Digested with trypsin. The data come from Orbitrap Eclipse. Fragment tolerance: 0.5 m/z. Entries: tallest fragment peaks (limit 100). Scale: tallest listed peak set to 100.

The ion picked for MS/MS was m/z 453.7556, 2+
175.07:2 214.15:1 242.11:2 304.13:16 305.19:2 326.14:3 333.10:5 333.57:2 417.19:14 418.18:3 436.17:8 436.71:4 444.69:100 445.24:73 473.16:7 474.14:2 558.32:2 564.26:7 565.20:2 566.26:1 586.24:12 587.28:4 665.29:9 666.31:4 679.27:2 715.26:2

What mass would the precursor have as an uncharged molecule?
Evaluating 2 × (m/z − 1.00728) gives 905.497 Da.

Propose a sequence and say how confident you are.
QLTFIER (confidence 0.99)

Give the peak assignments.
175.07  y1
214.15  a2
242.11  b2
304.13  y2
326.14  b3-NH3
333.10  y5^2
417.19  y3
418.18  y3+i
444.69  precursor-H2O^2
473.16  b4-NH3
474.14  b4-NH3+i
564.26  y4
565.20  y4+i
586.24  b5-NH3
587.28  b5-NH3+i
665.29  y5
666.31  y5+i

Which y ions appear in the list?
y1, y2, y3, y4 and y5.